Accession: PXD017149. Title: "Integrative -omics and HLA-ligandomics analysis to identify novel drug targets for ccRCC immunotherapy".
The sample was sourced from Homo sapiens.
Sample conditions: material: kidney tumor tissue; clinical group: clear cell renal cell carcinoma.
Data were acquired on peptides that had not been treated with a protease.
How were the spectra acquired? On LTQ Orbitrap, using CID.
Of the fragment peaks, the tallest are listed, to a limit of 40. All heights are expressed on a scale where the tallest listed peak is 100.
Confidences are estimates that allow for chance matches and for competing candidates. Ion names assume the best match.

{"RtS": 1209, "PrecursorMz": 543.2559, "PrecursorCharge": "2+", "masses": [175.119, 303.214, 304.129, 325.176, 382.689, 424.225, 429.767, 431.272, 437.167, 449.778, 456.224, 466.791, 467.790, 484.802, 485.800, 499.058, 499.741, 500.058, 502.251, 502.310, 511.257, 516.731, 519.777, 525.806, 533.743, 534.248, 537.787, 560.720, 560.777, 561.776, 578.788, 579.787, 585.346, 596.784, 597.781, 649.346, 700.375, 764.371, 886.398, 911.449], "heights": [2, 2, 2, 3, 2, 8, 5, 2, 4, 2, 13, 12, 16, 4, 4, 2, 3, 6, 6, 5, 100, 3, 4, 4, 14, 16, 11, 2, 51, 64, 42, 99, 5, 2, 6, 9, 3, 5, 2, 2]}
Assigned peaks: [(175.12, "y1+"), (303.21, "y2+"), (431.27, "y3+"), (502.31, "y4+"), (649.35, "y5+"), (325.18, "y5++"), (764.37, "y6+"), (382.69, "y6++"), (911.45, "y7+"), (456.22, "y7++"), (499.74, "y8++"), (437.17, "b4+"), (585.35, "y5-CH4SO+"), (700.38, "y6-CH4SO+"), (424.23, "y7-CH4SO++"), (304.13, "b3-H2O+"), (511.26, "p-CH4SO++"), (534.25, "p-H2O++")]
Proposed sequence: SSFDM[Oxidation]AQKR - probable, 90%
Modifications: oxidation on M5
Molecular formula: C44H72N14O16S
Theoretical neutral mass: 1084.4971 Da
Explained intensity: 34%
Observed mass: 1084.497 Da